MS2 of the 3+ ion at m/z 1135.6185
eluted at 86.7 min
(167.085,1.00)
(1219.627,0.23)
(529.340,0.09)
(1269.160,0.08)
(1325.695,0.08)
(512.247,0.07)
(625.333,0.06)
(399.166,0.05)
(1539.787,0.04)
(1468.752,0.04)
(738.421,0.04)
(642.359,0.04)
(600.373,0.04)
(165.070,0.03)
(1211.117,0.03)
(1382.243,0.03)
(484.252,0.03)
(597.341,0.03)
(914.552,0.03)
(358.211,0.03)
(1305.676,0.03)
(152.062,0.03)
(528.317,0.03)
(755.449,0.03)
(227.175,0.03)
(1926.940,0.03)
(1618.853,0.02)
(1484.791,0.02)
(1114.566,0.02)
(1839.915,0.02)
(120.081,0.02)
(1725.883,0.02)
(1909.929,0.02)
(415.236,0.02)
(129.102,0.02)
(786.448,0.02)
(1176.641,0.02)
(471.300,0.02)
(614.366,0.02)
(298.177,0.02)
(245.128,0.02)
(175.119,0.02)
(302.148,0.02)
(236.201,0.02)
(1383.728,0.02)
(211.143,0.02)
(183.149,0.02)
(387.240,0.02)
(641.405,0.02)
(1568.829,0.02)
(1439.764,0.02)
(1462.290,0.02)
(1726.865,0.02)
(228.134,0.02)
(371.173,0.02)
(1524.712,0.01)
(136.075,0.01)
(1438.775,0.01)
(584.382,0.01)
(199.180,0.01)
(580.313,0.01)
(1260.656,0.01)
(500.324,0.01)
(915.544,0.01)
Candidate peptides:
#1 INGPFLIIVPLSTLSNWAYEFDKWAPSVVK	almost certain
Modified residues: none
Monoisotopic mass: 3403.8220 Da
Matched intensity: 50%
Cleavages seen: 17 of 29
Protein's organism: Homo sapiens
Residues the ladder does not order: I1-N2, G3-L6, P10-L11, S12-L14, F21-D22, P26-K30
Annotated peaks: y5 (529.340); y6 +A (600.373); y7 +W (786.448); y8 +K (914.552); y10 +FD (1176.641); y11 +E (1305.676); y12 +Y (1468.752); y13 +A (1539.787); y14 +W (1725.883); y15 +N (1839.915); y16 +S (1926.940); y19^2 +STL (1114.566); y21^2 +PL (1219.627); y22^2 +V (1269.160); y23^2 +I (1325.695); y24^2 +I (1382.243); b2 +IN (228.134); b6 (642.359); b7 +I (755.449); b25^2 (1438.775); y1-H2O (129.102); y10-NH3^2 (580.313); y16-NH3 (1909.929); y21-NH3^2 (1211.117); y22-NH3^2 (1260.656); b5-NH3 (512.247); b6-NH3 (625.333); b7-NH3 (738.421); a6 (614.366); int PL-CO (183.149); int LI-CO (199.180); int PL (211.143); int LI (227.175); int PF (245.128); int PLS (298.177); int GPF (302.148); int PFL (358.211); int GPFL (415.236); int PFLI (471.300); int PFLII (584.382); imm(F) (120.081); imm(Y) (136.075)

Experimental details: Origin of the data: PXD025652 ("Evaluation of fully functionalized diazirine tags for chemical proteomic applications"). The sample analysed here came from Homo sapiens. Enzyme: trypsin. The spectra come from Orbitrap Fusion Lumos, and fragmentation was by HCD.